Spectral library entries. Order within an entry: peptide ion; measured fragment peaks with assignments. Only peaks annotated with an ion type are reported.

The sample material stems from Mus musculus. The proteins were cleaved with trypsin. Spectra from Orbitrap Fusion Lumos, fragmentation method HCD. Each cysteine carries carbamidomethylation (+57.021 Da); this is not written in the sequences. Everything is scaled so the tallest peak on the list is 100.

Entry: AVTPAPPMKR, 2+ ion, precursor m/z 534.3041
<peaks>
141.103(6.9) = int(PA-CO)
143.118(21.4) = a2+
169.098(10.7) = int(PA)
171.113(43.2) = b2+
173.127(3.6) = int(VT-CO)
175.120(5.6) = y1+
199.108(5.6) = int(TP)
201.124(4.4) = int(VT)
254.151(3.7) = b3-H2O+
270.145(7.4) = int(TPA)
272.159(26.9) = b3+
314.683(63.2) = y5++
350.203(9.4) = y6++
398.728(72.8) = y7++
440.246(7.5) = b5+
449.252(54.5) = y8++
525.304(15.4) = precursor-H2O++
531.309(12.1) = y4+
616.342(4.3) = b7-H2O+
628.360(63.0) = y5+
699.391(22.3) = y6+
796.449(100.0) = y7+
897.497(17.9) = y8+
</peaks>
Conf.: firm

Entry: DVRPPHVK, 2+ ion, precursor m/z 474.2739
<peaks>
129.102(27.2) = y1-H2O+
130.086(15.0) = y1-NH3+
147.113(38.6) = y1+
187.108(14.4) = a2+
215.103(4.2) = b2+
228.170(7.3) = y2-H2O+
237.134(3.9) = int(HV)
246.181(40.3) = y2+
256.177(4.0) = int(VR)
351.688(100.0) = b6++
367.228(4.4) = y6++
371.204(26.2) = b3+
383.241(5.4) = y3+
401.222(15.2) = b7++
416.761(74.7) = y7++
465.270(7.7) = precursor-H2O++
465.767(10.8) = precursor-NH3++
468.256(10.1) = b4+
480.293(2.9) = y4+
565.311(3.8) = b5+
577.347(24.5) = y5+
674.374(21.8) = a6+
685.344(2.4) = b6-NH3+
702.369(94.7) = b6+
716.422(5.9) = y6-NH3+
733.451(5.7) = y6+
773.442(19.8) = a7+
801.437(27.6) = b7+
</peaks>
Conf.: firm

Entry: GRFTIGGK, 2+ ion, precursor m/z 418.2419
<peaks>
120.080(19.7) = F immonium
129.102(100.0) = y1-H2O+
130.087(39.3) = y1-NH3+
147.113(59.3) = y1+
186.123(10.7) = y2-H2O+
204.133(22.3) = y2+
261.156(24.3) = y3+
288.172(15.4) = b5++
374.246(10.4) = y4+
462.245(12.7) = b4+
547.333(20.9) = a5+
558.311(17.0) = b5-NH3+
575.338(24.8) = b5+
632.352(24.2) = b6+
689.374(33.1) = b7+
</peaks>
Conf.: good